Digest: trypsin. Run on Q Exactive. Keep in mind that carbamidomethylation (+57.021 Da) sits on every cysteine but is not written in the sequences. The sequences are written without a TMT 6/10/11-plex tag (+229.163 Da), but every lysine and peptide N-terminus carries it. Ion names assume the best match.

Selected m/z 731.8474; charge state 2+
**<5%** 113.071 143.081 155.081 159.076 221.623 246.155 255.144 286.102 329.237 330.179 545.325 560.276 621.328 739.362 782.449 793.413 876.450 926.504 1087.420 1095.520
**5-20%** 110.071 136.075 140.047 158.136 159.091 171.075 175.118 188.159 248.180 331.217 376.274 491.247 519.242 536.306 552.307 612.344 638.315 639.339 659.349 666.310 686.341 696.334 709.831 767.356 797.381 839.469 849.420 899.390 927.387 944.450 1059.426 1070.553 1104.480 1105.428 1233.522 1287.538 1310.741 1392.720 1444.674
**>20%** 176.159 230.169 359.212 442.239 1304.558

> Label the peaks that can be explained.
376.274 y1
536.306 y2
696.334 y3
797.381 y4
944.450 y5
1104.480 y6
359.212 b1
519.242 b2
666.310 b3
767.356 b4
927.387 b5
1087.420 b6
331.217 a1
491.247 a2
638.315 a3
739.362 a4
899.390 a5
1059.426 a6
230.169 tag ion

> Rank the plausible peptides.
ECFTCCK
Match probability: 99%